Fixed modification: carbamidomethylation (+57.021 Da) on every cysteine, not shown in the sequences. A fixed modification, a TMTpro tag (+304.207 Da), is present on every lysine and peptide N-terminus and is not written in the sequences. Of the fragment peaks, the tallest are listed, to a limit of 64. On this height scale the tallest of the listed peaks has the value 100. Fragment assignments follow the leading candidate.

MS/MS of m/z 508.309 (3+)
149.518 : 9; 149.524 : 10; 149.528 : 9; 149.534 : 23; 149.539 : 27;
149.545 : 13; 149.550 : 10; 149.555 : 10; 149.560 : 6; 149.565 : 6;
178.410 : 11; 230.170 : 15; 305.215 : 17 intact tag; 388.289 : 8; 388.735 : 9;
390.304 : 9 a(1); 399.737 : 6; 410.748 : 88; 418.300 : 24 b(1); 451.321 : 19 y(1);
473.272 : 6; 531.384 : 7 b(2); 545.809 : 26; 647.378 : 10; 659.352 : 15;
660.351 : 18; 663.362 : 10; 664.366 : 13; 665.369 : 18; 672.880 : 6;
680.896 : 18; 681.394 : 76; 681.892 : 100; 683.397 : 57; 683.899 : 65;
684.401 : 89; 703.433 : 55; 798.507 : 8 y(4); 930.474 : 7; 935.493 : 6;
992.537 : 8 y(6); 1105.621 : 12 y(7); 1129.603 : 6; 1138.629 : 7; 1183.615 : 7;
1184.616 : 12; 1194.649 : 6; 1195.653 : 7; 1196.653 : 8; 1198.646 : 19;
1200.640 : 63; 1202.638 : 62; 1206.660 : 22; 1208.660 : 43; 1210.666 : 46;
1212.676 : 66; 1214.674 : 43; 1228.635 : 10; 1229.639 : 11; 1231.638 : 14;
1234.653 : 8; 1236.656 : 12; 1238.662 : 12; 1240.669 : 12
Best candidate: IIGDTFVK + a sodium ion in place of a proton (+21.982 Da) (site open) (confidence 30%)
Measured neutral mass: 1521.905 Da

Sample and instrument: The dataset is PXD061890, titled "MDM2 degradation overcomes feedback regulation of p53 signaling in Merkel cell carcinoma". The sample was prepared from Homo sapiens. Proteolysis was carried out with trypsin. Spectra from Orbitrap Fusion Lumos, fragmentation method HCD.